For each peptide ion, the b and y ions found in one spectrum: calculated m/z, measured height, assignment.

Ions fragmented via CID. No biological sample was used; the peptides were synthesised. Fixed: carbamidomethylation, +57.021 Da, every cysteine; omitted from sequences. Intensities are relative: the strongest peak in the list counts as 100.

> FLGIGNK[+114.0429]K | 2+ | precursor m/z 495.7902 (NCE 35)
261.160=25.0 b2+
318.181=21.0 b3+
365.714=7.0 y6++
389.251=4.0 y2+
422.737=12.0 b7++
431.265=13.0 b4+
488.287=1.0 b5+
503.294=4.0 y3+
560.315=72.0 y4+
673.399=10.0 y5+
730.421=100.0 y6+
843.505=3.0 y7+
844.468=4.0 b7+

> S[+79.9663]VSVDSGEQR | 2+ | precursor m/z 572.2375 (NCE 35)
175.119=6.0 y1+
267.074=24.0 b2+
303.178=15.0 y2+
354.106=14.0 b3+
395.688=1.0 y7++
432.220=7.0 y3+
439.204=7.0 y8++
453.174=12.0 b4+
489.242=20.0 y4+
576.274=4.0 y5+
655.233=6.0 b6+
691.301=100.0 y6+
712.255=1.0 b7+
790.369=25.0 y7+
841.298=5.0 b8+
877.401=61.0 y8+
969.356=6.0 b9+

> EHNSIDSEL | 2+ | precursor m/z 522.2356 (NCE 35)
261.145=8.0 y2+
267.109=2.0 b2+
348.177=14.0 y3+
348.651=2.0 b6++
381.152=3.0 b3+
392.167=3.0 b7++
456.688=100.0 b8++
457.714=24.0 y8++
463.203=23.0 y4+
468.184=4.0 b4+
576.288=3.0 y5+
581.268=28.0 b5+
663.320=1.0 y6+
696.295=28.0 b6+
777.362=2.0 y7+
783.327=18.0 b7+
912.369=69.0 b8+
914.421=1.0 y8+

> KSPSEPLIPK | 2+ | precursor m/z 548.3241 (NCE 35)
216.134=14.0 b2+
244.166=58.0 y2+
313.661=2.0 b6++
357.250=3.0 y3+
440.761=61.0 y8++
475.271=7.0 b9++
484.277=40.0 y9++
529.262=7.0 b5+
567.386=20.0 y5+
696.429=4.0 y6+
739.398=3.0 b7+
783.461=8.0 y7+
852.483=87.0 b8+
880.514=100.0 y8+
949.535=9.0 b9+
967.546=58.0 y9+

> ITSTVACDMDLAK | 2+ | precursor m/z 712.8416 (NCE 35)
215.139=3.0 b2+
218.150=1.0 y2+
331.234=3.0 y3+
403.219=2.0 b4+
446.261=5.0 y4+
502.287=17.0 b5+
511.736=2.0 y9++
562.260=2.0 y10++
573.324=5.0 b6+
577.301=4.0 y5+
605.776=14.0 y11++
656.300=6.0 y12++
692.328=13.0 y6+
733.355=1.0 b7+
848.382=5.0 b8+
852.359=26.0 y7+
923.396=100.0 y8+
979.422=2.0 b9+
1022.465=18.0 y9+
1094.449=5.0 b10+
1123.512=9.0 y10+
1207.533=4.0 b11+
1210.544=19.0 y11+
1278.570=5.0 b12+
1311.592=2.0 y12+

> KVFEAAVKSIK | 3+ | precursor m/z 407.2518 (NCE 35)
130.602=7.0 y2++
147.113=8.0 y1+
228.171=5.0 b2+
238.166=2.0 y4++
260.197=2.0 y2+
288.163=10.0 b5++
323.682=9.0 b6++
347.229=13.0 y3+
358.737=75.0 y7++
373.216=2.0 b7++
375.239=6.0 b3+
423.258=4.0 y8++
437.263=1.0 b8++
475.324=18.0 y4+
480.779=7.0 b9++
496.792=75.0 y9++
504.282=14.0 b4+
537.321=18.0 b10++
546.327=100.0 y10++
574.392=18.0 y5+
575.319=16.0 b5+
645.429=9.0 y6+
646.356=10.0 b6+
716.466=12.0 y7+
745.424=5.0 b7+
845.509=7.0 y8+

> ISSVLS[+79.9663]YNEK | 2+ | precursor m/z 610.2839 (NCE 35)
201.123=21.0 b2+
276.155=7.0 y2+
288.155=3.0 b3+
360.634=3.0 y5++
387.224=29.0 b4+
390.198=22.0 y3+
417.176=14.0 y6++
466.710=4.0 y7++
500.308=22.0 b5+
510.226=29.0 y8++
553.262=100.0 y4+
667.306=2.0 b6+
720.260=92.0 y5+
830.370=5.0 b7+
833.344=63.0 y6+
932.412=17.0 y7+
944.412=34.0 b8+
1019.445=68.0 y8+
1073.455=7.0 b9+
1106.477=24.0 y9+

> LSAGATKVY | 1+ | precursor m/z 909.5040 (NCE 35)
329.182=1.0 b4+
400.219=4.0 b5+
409.245=4.0 y3+
501.267=5.0 b6+
510.292=6.0 y4+
629.362=21.0 b7+
638.351=3.0 y6+
709.388=6.0 y7+
728.430=100.0 b8+
796.420=1.0 y8+

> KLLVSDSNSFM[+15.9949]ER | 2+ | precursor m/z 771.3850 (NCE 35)
242.186=2.6 b2+
355.270=13.2 b3+
400.174=5.3 y6++
451.197=7.9 y3+
454.339=29.0 b4+
541.371=10.5 b5+
544.719=7.9 y9++
594.253=5.3 y10++
598.265=10.5 y4+
650.796=2.6 y11++
656.398=42.1 b6+
684.329=5.3 b12++
685.297=13.2 y5+
707.338=23.7 y12++
743.430=13.2 b7+
799.340=13.2 y6+
857.473=7.9 b8+
886.372=60.5 y7+
944.505=5.3 b9+
1001.399=29.0 y8+
1088.431=100.0 y9+
1091.573=10.5 b10+
1187.500=44.7 y10+
1238.609=5.3 b11+
1300.584=36.8 y11+
1367.651=7.9 b12+
1413.668=13.2 y12+

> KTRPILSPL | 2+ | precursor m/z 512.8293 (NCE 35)
229.155=100.0 y2+
230.150=9.0 b2+
316.187=28.0 y3+
355.240=2.0 b6++
386.251=11.0 b3+
398.258=49.0 y7++
398.756=37.0 b7++
429.271=5.0 y4+
447.282=32.0 b8++
448.782=3.0 y8++
483.304=2.0 b4+
596.388=10.0 b5+
639.408=9.0 y6+
709.472=46.0 b6+
795.509=15.0 y7+
796.504=85.0 b7+
896.556=19.0 y8+

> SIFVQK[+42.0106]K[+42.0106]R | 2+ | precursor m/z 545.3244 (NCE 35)
175.119=3.0 y1+
201.123=7.0 b2+
322.198=5.0 y4++
345.224=13.0 y2+
348.192=21.0 b3+
371.732=5.0 y5++
445.266=100.0 y6++
447.260=16.0 b4+
458.269=2.0 b7++
501.808=2.0 y7++
515.330=22.0 y3+
575.319=4.0 b5+
643.389=40.0 y4+
742.457=29.0 y5+
745.424=5.0 b6+
889.525=21.0 y6+
915.530=6.0 b7+

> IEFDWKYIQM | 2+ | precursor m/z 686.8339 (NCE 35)
243.134=33.0 b2+
278.117=24.0 y2+
390.202=10.0 b3+
391.201=6.0 y3+
491.737=2.0 b7++
505.229=19.0 b4+
548.279=11.0 b8++
554.264=11.0 y4+
565.771=8.0 y8++
612.308=100.0 b9++
630.292=2.0 y9++
682.359=1.0 y5+
691.309=12.0 b5+
819.404=9.0 b6+
868.439=20.0 y6+
982.467=15.0 b7+
983.466=24.0 y7+
1095.551=69.0 b8+
1130.534=60.0 y8+
1223.609=17.0 b9+

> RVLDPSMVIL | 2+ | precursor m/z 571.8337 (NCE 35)
245.186=9.0 y2+
344.254=2.0 y3+
369.261=4.0 b3+
449.744=39.0 b8++
484.288=3.0 b4+
506.286=100.0 b9++
562.327=21.0 y5+
659.380=2.0 y6+
799.413=4.0 b7+
898.482=33.0 b8+
1011.566=3.0 b9+

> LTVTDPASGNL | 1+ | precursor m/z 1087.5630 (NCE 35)
530.282=3.0 b5+
558.288=100.0 y6+
627.335=1.0 b6+
673.315=21.0 y7+
698.372=18.0 b7+
774.363=15.0 y8+
785.404=23.0 b8+
842.425=20.0 b9+
873.431=14.0 y9+
956.468=72.0 b10+
974.479=4.0 y10+